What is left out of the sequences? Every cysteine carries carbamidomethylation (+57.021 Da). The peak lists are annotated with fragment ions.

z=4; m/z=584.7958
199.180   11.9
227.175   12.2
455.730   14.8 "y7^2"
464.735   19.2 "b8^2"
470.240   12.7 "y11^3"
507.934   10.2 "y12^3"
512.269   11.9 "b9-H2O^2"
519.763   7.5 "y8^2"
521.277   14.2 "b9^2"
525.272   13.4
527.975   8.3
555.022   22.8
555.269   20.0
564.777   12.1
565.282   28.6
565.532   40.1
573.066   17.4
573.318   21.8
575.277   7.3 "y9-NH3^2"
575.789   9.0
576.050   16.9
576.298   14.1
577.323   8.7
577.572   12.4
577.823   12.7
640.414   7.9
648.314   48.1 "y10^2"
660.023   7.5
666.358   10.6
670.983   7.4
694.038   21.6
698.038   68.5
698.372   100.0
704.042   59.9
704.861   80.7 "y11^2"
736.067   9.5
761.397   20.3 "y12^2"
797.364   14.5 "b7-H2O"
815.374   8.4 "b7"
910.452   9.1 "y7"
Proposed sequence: EKEEADLLLEQQRLDYESK [0.90]
Elemental formula: C100H162N26O38 | Precursor error: -0.1 ppm | Matched intensity: 33% | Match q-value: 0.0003 | Protein match: Kinesin-like protein KIF1B (Kif1b, Q60575) | Species: Mus musculus | Neutral mass: 2335.154 Da | Residues whose order the peaks leave open: E1-L7, E10-Q11, R13-K19

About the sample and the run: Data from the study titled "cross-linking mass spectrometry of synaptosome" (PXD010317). Taxon: Mus musculus. Recorded for this sample: run type: fraction series; strain: C57BL/6; material: hippocampus; extract: synaptosome fraction; treatment: DSSO cross-linking; fraction: SCX fraction 18. The proteins underwent trypsin digestion. Which instrument and fragmentation? LTQ Orbitrap Elite and CID.